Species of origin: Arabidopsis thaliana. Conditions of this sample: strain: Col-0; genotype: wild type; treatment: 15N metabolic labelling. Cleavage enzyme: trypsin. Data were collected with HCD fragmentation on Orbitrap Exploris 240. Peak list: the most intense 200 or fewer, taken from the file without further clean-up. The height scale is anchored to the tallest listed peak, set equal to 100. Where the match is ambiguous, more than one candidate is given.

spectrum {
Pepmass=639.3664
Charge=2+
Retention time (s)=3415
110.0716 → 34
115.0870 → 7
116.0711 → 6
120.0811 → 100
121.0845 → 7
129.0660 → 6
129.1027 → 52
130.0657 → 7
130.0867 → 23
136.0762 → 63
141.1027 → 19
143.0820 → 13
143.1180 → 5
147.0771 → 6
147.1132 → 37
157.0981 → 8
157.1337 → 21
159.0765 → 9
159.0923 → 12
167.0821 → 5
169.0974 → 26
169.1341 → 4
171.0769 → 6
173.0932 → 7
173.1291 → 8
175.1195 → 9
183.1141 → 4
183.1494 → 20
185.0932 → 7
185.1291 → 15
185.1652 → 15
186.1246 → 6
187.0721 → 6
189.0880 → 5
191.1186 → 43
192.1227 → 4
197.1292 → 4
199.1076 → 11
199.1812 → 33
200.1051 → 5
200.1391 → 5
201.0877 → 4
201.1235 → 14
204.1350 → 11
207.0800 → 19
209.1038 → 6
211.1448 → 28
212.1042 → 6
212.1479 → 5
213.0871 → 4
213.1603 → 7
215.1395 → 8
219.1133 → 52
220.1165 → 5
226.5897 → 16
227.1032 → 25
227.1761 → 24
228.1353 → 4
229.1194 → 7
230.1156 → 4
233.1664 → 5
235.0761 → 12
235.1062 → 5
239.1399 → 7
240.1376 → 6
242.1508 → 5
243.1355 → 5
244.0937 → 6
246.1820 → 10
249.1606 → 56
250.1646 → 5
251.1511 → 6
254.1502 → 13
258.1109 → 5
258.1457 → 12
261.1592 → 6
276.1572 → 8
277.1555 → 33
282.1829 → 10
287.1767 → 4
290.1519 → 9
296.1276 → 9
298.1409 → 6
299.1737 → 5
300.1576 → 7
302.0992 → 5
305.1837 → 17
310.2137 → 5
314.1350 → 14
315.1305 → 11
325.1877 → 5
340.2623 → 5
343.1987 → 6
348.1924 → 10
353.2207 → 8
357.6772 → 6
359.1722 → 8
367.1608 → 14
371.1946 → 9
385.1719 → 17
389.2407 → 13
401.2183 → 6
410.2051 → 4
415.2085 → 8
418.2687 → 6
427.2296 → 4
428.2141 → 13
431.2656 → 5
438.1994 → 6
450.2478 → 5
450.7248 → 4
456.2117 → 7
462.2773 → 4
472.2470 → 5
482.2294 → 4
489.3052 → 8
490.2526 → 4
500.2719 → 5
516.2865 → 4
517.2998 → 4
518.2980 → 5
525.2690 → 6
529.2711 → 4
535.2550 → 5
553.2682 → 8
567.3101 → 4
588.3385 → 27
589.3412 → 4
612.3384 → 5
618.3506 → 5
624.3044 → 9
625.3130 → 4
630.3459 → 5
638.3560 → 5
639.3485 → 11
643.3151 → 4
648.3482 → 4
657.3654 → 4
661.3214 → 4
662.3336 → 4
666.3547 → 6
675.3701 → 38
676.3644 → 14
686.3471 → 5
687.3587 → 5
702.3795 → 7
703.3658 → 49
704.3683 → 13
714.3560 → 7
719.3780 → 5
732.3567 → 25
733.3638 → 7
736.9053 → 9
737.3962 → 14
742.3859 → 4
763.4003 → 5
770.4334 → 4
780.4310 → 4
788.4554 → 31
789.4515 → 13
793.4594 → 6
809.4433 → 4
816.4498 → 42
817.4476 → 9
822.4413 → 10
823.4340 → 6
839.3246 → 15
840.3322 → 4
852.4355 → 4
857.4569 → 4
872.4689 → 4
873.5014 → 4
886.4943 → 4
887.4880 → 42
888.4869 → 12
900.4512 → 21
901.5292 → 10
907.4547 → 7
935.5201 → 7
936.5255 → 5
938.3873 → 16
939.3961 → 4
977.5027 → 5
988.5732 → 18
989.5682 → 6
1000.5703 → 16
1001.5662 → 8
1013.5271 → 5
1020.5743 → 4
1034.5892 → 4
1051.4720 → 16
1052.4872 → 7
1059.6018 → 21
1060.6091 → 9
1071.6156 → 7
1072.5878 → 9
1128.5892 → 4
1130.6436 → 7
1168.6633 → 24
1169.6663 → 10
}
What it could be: {"FAASLLGEALTGK": "high, 99%"}
Calculated monoisotopic mass: 1276.7027 Da
Precursor error: +12.2 ppm
Matched intensity: 26%
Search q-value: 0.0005
Order not shown by the fragments: none
Fragment matches:
y1 +K	147.1132
y2 +G	204.1350
y3 +T	305.1837
y4 +L	418.2687
y5 +A	489.3052
y6 +E	618.3506
y7 +G	675.3701
y8 +L	788.4554
y9 +L	901.5292
y10 +S	988.5732
y11 +A	1059.6018
y12 +A	1130.6436
b2 +FA	219.1133
b3 +A	290.1519
y1-H2O	129.1027
y1-NH3	130.0867
y2-H2O	186.1246
y3-H2O	287.1767
y7-H2O	657.3654
b4-H2O	359.1722
a2	191.1186
internal AAS-H2O	212.1042
internal AAS	230.1156
internal GEA	258.1109
internal LGE	300.1576
internal AASL	343.1987
internal LGEA	371.1946
imm F	120.0811
imm F isotope	121.0845
a2 isotope	192.1227
b2 isotope	220.1165
y8 isotope	789.4515
y10 isotope	989.5682
y11 isotope	1060.6091